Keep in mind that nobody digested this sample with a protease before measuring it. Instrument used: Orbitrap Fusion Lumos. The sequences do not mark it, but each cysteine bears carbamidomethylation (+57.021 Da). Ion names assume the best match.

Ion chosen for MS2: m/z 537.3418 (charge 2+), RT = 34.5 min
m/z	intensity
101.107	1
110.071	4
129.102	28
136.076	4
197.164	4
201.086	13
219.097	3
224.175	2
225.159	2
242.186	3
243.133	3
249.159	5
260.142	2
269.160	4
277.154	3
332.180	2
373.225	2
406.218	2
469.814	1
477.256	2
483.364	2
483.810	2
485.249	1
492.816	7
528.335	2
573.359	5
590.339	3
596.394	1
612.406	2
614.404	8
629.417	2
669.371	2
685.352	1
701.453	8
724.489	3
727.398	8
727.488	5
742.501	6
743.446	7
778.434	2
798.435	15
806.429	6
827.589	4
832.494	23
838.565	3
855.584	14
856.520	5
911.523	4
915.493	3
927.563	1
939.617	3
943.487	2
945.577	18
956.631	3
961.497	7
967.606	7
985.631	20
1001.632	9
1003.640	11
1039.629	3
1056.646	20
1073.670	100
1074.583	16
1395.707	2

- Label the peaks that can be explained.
  y2 219.097; y3 332.180; y5 573.359; y6 701.453; y7 832.494; y8 945.577; b2 242.186; b3 373.225; b5 629.417; b6 742.501; b7 855.584; b8 2+ 492.816; y2-H2O 201.086; y8-H2O 927.563; b2-H2O 224.175; b2-NH3 225.159; b6-H2O 724.489; b8-NH3 967.606; b8-H2O 2+ 483.810; a1 101.107; a7 827.589; precursor-H2O 2+ 528.335; precursor 1073.670; internal-KKLL 483.364

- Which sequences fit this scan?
  * KLMKKLLEA (confidence 0.99)

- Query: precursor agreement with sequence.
  The theoretical value, m/z 537.3412, yields a relative error of +1.1 ppm.

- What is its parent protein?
  Alpha-soluble NSF attachment protein (NAPA, P54920, Homo sapiens), residues 242 to 250.

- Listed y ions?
  y2, y3, y5, y6, y7 and y8.